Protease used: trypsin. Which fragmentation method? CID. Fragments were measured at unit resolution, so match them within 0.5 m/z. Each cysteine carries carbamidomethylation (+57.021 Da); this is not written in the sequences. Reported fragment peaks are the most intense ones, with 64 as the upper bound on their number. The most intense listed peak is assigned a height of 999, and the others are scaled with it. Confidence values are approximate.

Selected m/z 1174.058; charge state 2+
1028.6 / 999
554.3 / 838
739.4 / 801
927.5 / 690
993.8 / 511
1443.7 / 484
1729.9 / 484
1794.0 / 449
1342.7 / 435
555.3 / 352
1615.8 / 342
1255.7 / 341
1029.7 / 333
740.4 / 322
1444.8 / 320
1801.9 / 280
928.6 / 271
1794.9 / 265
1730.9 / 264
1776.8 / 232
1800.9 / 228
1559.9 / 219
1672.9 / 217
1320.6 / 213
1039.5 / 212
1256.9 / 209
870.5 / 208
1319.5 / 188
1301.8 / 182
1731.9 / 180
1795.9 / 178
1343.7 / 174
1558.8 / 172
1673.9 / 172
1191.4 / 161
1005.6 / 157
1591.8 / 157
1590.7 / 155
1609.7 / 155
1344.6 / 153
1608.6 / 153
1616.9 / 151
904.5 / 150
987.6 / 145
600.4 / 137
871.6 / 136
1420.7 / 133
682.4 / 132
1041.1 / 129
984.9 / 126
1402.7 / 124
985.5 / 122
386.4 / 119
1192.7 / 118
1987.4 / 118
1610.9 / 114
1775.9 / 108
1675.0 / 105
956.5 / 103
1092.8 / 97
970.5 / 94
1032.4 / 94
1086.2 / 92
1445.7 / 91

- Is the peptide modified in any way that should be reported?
  The answer is no.

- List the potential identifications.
  TFLGQAGGGDTSVQTGMGGAPAGGPR [confident]

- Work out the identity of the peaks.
  386.4 = y_4, 554.3 = y_6, 555.3 = y_6 13C, 600.4 = b_6-H2O, 682.4 = y_8, 739.4 = y_9, 740.4 = y_9 13C, 870.5 = y_10, 871.6 = y_10 13C, 904.5 = b_10, 927.5 = y_11, 928.6 = y_11 13C, 987.6 = b_11-H2O, 993.8 = y_23 2+, 1005.6 = b_11, 1028.6 = y_12, 1029.7 = y_12 13C, 1041.1 = y_24-H2O 2+, 1255.7 = y_14, 1256.9 = y_14 13C, 1342.7 = y_15, 1343.7 = y_15 13C, 1402.7 = b_15-H2O, 1420.7 = b_15, 1443.7 = y_16, 1444.8 = y_16 13C, 1558.8 = y_17, 1590.7 = b_17-H2O, 1608.6 = b_17, 1609.7 = b_17 13C, 1615.8 = y_18, 1616.9 = y_18 13C, 1672.9 = y_19, 1673.9 = y_19 13C, 1729.9 = y_20, 1730.9 = y_20 13C, 1775.9 = b_20-H2O, 1776.8 = b_20-NH3, 1794.0 = b_20, 1794.9 = b_20 13C, 1800.9 = y_21, 1801.9 = y_21 13C

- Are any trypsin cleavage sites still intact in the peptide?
  Missed cleavages: none.

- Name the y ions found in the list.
  y4, y6, y8, y9, y10, y11, y12, y14, y15, y16, y17, y18, y19, y20, y21 and y23.